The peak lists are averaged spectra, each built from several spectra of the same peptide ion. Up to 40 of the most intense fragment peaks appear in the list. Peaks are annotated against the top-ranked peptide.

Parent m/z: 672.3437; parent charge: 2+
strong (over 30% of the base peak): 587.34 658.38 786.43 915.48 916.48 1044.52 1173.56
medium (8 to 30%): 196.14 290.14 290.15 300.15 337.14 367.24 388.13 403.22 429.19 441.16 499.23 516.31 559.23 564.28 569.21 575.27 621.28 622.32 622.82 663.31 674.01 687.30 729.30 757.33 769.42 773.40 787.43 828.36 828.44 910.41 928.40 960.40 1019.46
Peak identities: y2 +DR = 290.14, y3 +L = 403.22, y4 +L = 516.31, y5 +A = 587.34, y6 +A = 658.38, y7 +Q = 786.43, y8 +E = 915.48, y9 +E = 1044.52, y10 +E = 1173.56, b3 +AVE = 300.15, b4 +E = 429.19, b7 +EQA = 757.33, b8 +A = 828.36, y7-NH3 = 769.42, int EEE = 388.13, y7 13C = 787.43, y8 13C = 916.48
Matches:
  AVEEEQAALLDR [99%]
PTMs: none; Theoretical neutral mass: 1342.6729 Da; Explained intensity: 67%; Bonds covered: 9 of 11; Residues the ladder does not order: A1-V2, D11-R12

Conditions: The sample under study is from Zea mays. Fragmentation: CID.